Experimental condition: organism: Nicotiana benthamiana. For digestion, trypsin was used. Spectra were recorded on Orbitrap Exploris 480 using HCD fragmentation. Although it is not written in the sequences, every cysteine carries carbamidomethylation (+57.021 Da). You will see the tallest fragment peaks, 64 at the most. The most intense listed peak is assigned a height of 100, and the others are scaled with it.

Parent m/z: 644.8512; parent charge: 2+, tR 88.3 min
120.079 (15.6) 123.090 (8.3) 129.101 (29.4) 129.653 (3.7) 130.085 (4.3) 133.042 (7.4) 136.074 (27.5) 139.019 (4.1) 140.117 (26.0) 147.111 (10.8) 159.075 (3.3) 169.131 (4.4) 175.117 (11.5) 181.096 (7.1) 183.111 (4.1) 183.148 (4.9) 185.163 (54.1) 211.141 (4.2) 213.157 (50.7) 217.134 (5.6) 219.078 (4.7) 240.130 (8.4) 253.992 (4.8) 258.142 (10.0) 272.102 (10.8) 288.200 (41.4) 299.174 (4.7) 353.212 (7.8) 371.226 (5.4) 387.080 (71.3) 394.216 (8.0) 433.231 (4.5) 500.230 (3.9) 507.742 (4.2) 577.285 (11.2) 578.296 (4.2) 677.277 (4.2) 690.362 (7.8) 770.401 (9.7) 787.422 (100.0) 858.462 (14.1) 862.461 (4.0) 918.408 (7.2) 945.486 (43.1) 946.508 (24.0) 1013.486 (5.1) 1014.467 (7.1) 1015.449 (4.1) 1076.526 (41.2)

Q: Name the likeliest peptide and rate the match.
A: {"VLMSAPLSSDLR": 0.99}

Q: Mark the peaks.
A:
ion	m/z
internal SA	159.08
y1	175.12
internal PL-CO	183.15
a2	185.16
internal PL	211.14
b2	213.16
internal MS	219.08
y2	288.20
y7^2+	394.22
internal PLSSD	500.23
y5	577.29
y6	690.36
y7-NH3	770.40
y7	787.42
y8	858.46
y9	945.49
y10	1076.53

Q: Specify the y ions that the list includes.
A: y1, y2, y5, y6, y7, y8, y9 and y10.

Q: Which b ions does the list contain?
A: b2.

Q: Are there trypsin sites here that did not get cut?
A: No site was missed.